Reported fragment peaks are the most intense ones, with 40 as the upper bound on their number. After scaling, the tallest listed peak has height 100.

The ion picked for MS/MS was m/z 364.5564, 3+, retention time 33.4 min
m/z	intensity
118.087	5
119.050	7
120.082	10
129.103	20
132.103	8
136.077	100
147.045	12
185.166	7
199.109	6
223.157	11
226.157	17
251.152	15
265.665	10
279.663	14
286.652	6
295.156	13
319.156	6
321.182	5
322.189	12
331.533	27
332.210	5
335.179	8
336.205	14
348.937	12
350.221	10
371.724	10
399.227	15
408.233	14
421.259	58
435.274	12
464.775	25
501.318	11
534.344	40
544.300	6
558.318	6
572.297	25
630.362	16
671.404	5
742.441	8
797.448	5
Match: HLVAHLFRV, probability 99%
Modified residues: none; Mass error: +6.8 ppm; Intensity explained: 36%; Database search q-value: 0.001; Protein's organism: Homo sapiens; Neutral mass: 1090.647 Da; Order not fixed by the main ion series: H1-L2, F7-R8
Peaks accounted for: y1+ 118.087, immonium F 120.082, a2+ 223.157, b2+ 251.152, b5++ 279.663, internal AHL 322.189, b3-H2O+ 332.210, b6++ 336.205, b3+ 350.221, y6++ 371.724, b4+ 421.259, y4+ 534.344, b5+ 558.318, b6+ 671.404, y6+ 742.441

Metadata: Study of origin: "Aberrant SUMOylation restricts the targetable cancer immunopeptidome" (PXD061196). The sample was taken from Homo sapiens. The sample: strain: Karpas-1106P; material: cells (cell line); health: primary mediastinal large B-cell lymphoma; extract: HLA class-I bound peptides (W6/32 immunopurification). The peptides were analyzed without enzymatic digestion. Acquisition details: instrument Q Exactive, fragmentation HCD.